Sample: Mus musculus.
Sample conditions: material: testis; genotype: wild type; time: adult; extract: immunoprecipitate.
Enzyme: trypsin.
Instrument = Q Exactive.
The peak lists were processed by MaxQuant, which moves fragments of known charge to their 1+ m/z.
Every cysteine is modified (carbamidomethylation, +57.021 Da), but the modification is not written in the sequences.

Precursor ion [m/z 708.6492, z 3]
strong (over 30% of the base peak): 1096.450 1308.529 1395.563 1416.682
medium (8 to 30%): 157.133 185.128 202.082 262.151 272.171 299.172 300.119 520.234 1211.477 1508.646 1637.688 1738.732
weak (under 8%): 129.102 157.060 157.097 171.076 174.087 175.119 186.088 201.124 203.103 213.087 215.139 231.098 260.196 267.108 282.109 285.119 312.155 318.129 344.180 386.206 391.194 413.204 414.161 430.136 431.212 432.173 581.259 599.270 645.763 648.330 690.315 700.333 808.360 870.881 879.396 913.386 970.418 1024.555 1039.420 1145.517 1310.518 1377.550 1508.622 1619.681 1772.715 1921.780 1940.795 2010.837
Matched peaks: 157.133 [a2], 174.087 [internal NS-CO], 175.119 [y1], 185.128 [b2], 186.088 [internal AN], 201.124 [internal IS], 202.082 [internal NS], 203.103 [internal TE-CO], 213.087 [internal PD], 231.098 [internal TE], 262.151 [y2], 282.109 [internal SPD-H2O], 299.172 [b3], 300.119 [internal SPD], 318.129 [internal STE], 344.180 [internal TEI], 386.206 [b4], 391.194 [y3], 413.204 [internal ISPD], 430.136 [internal PDGC], 431.212 [internal STEI], 432.173 [internal NSTE], 520.234 [y4], 599.270 [b6-NH3], 645.763 [y11-H2O²⁺], 648.330 [y5], 808.360 [y6], 879.396 [y7], 913.386 [y16²⁺], 970.418 [y17²⁺], 1039.420 [y8], 1096.450 [y9], 1211.477 [y10], 1308.529 [y11], 1377.550 [y12-H2O], 1395.563 [y12], 1508.646 [y13], 1619.681 [y14-H2O], 1637.688 [y14], 1738.732 [y15], 2010.837 [y18]
Ranked matches:
#1 LANSTEISPDGCACKEESR: 0.99
Modifications: only the fixed ones; Calculated monoisotopic mass: 2122.9259 Da; Mass error: -0.1 ppm; Bonds covered: 18 of 18; Protein: RNA helicase Mov10l1 (Mov10l1, Q99MV5); Residues: 310-328; Organism: Mus musculus